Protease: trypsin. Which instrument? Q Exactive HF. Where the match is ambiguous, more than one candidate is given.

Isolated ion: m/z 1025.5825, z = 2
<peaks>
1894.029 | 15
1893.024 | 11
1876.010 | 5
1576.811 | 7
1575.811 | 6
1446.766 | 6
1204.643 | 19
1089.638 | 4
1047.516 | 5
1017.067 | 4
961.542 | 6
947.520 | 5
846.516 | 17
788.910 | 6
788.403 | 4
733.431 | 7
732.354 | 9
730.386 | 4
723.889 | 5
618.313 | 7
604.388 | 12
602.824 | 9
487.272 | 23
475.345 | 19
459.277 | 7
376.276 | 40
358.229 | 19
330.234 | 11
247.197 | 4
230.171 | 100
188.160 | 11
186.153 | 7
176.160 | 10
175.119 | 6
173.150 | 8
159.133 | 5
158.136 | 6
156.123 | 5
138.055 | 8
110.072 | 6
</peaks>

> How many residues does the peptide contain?
It has 11 residues.

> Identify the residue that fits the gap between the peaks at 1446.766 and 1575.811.
Spacing 129.045 -> glutamate (E), residue mass 129.043.

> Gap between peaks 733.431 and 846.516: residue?
It works out to 113.085, which fits leucine or isoleucine (L/I) (residue mass 113.084).

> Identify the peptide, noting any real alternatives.
(tmt)-QEMNK(tmt)DLEEVK(tmt)
Estimated confidence: almost certain

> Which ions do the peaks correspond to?
- 230.171: intact tag
- 330.234: a1
- 358.229: b1
- 376.276: y1
- 459.277: a2
- 475.345: y2
- 487.272: b2
- 602.824: b6^2
- 604.388: y3
- 618.313: b3
- 723.889: b8^2
- 732.354: b4
- 733.431: y4
- 788.403: b9^2
- 788.910: b9^2 M+1
- 846.516: y5
- 961.542: y6
- 1017.067: prec-NH3^2
- 1204.643: b6
- 1446.766: b8
- 1575.811: b9
- 1576.811: b9 M+1

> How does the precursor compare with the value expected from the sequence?
Since the calculated m/z is 1025.5765, the error works out to +5.8 ppm.